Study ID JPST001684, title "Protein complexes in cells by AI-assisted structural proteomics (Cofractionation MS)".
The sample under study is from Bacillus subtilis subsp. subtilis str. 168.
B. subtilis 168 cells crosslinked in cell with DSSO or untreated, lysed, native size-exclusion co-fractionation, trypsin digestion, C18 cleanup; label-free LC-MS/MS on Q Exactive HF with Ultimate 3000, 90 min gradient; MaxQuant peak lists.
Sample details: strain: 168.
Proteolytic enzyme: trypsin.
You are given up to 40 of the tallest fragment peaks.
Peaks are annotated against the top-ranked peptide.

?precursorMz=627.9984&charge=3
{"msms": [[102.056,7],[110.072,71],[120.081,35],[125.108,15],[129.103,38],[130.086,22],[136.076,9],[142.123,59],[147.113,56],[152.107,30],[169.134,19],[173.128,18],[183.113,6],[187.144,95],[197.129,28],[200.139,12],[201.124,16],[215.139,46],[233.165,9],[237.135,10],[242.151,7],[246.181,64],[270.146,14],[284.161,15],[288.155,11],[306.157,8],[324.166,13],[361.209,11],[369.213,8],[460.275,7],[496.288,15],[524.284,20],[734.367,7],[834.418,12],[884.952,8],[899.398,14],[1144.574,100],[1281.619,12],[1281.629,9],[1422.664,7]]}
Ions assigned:
147.113 y1
246.181 y2
361.209 y3
460.275 y4
1144.574 y10
1281.629 y11
734.367 y13^2+
884.952 y16^2+
215.139 b2
129.103 y1-18
130.086 y1-17
197.129 b2-18
284.161 b3-18
187.144 a2
173.128 internal-SI-28
183.113 internal-SI-18
201.124 internal-SI
237.135 internal-VH
270.146 internal-SIS-18
288.155 internal-SIS
306.157 internal-SVH-18
324.166 internal-SVH
102.056 E immonium
110.072 H immonium
Suggested sequence: LTSISVHPELSEEVDVK [very high]
Modified residues: none
Theoretical neutral mass: 1880.9731 Da
Mass error: +0.1 ppm
Cleavages seen: 9 of 16
Protein match: Phosphoglucomutase (pgcA, P18159)
Location: 215-231
Organism: Bacillus subtilis